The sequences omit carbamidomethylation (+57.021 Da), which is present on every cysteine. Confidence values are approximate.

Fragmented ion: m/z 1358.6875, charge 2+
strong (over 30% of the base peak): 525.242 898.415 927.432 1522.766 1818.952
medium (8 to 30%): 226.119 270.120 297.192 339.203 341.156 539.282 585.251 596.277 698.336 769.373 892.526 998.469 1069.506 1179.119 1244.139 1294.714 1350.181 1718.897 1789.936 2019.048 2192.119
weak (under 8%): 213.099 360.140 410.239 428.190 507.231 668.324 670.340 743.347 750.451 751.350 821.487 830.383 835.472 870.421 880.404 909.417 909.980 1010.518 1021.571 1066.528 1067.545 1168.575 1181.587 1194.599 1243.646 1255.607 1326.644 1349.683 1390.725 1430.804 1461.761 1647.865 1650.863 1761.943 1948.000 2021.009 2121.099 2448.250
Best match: TEEPQIAEPAKPVASVAAPSFAPSAGGH, secure
Mods: none
Molecular formula: C120H186N32O40
Calculated monoisotopic mass: 2715.3504 Da
Precursor error: +3.7 ppm
Measured neutral mass: 2715.360 Da
Peptide ends: one end was not made by the enzyme
Explained peaks:
y(2)	213.099
int. PQ	226.119
y(3)	270.120
int. PAK	297.192
int. PQI	339.203
y(4)	341.156
b(3)	360.140
int. PQIA	410.239
y(5)	428.190
y(6)-H2O	507.231
y(6)	525.242
int. PQIAE	539.282
b(5)	585.251
y(7)	596.277
a(6)	670.340
b(6)	698.336
y(8)	743.347
b(7)	769.373
y(9)	830.383
a(8)	870.421
b(8)-H2O	880.404
b(8)	898.415
y(10)-H2O	909.417
y(20)^2	909.980
y(10)	927.432
y(11)	998.469
y(12)	1069.506
y(13)	1168.575
y(25)^2	1179.119
b(11)	1194.599
y(26)^2	1243.646
y(26)^2 13C	1244.139
y(14)	1255.607
y(15)	1326.644
parent-H2O^2	1349.683
parent-NH3^2	1350.181
b(13)	1390.725
b(14)	1461.761
y(17)	1522.766
b(16)	1647.865
y(18)	1650.863
b(17)	1718.897
a(18)	1761.943
b(18)	1789.936
y(20)	1818.952
y(21)	1948.000
b(21)	2121.099
b(22)	2192.119

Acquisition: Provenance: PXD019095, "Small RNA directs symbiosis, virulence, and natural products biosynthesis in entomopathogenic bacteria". Sample species: Photorhabdus laumondii. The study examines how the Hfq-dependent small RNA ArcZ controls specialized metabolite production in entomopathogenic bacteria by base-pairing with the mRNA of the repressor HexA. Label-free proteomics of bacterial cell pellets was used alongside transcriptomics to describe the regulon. Digested with trypsin. Note that the instrument was Q Exactive.